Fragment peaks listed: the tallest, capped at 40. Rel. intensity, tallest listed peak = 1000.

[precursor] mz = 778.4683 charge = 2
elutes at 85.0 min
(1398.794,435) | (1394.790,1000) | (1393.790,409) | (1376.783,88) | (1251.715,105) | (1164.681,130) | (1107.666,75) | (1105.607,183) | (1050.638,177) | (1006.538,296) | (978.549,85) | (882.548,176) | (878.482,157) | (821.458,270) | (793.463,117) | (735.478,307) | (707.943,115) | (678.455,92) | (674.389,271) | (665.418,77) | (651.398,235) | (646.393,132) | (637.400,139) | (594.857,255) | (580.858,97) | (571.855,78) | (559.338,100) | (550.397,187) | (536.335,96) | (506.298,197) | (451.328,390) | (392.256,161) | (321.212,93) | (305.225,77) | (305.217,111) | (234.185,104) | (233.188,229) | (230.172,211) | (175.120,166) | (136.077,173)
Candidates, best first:
#1 (+304.21)-SGGPAFGQVK(+304.21) 90%
Formula: C58[13C]14H116N14[15N]4O19
Theoretical neutral mass: 1554.9015 Da
Error: +13.2 ppm
Matched intensity: 45%
Backbone bonds with an ion: 8 of 9
Order not shown by the fragments: P4-A5
Fragment annotation:
(1398.794,435) = ? | (1394.790,1000) = ? | (1393.790,409) = ? | (1376.783,88) = ? | (1251.715,105) = ? | (1164.681,130) = y_9 | (1107.666,75) = y_8 | (1105.607,183) = b_9 | (1050.638,177) = y_7 | (1006.538,296) = b_8 | (978.549,85) = a_8 | (882.548,176) = y_5 | (878.482,157) = b_7 | (821.458,270) = b_6 | (793.463,117) = a_6 | (735.478,307) = y_4 | (707.943,115) = ? | (678.455,92) = y_3 | (674.389,271) = b_5 | (665.418,77) = ? | (651.398,235) = ? | (646.393,132) = a_5 | (637.400,139) = ? | (594.857,255) = ? | (580.858,97) = ? | (571.855,78) = ? | (559.338,100) = ? | (550.397,187) = y_2 | (536.335,96) = ? | (506.298,197) = b_3 | (451.328,390) = y_1 | (392.256,161) = b_1 | (321.212,93) = ? | (305.225,77) = ? | (305.217,111) = tag ion | (234.185,104) = ? | (233.188,229) = ? | (230.172,211) = ? | (175.120,166) = ? | (136.077,173) = ?

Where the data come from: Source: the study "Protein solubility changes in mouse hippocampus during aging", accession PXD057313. The sample was sourced from Mus musculus. Experimental condition: run type: fraction series; material: hippocampus; fraction: 9. The proteins underwent trypsin digestion. Mass spectrometer: Orbitrap Exploris 480. Fragmentation method: HCD.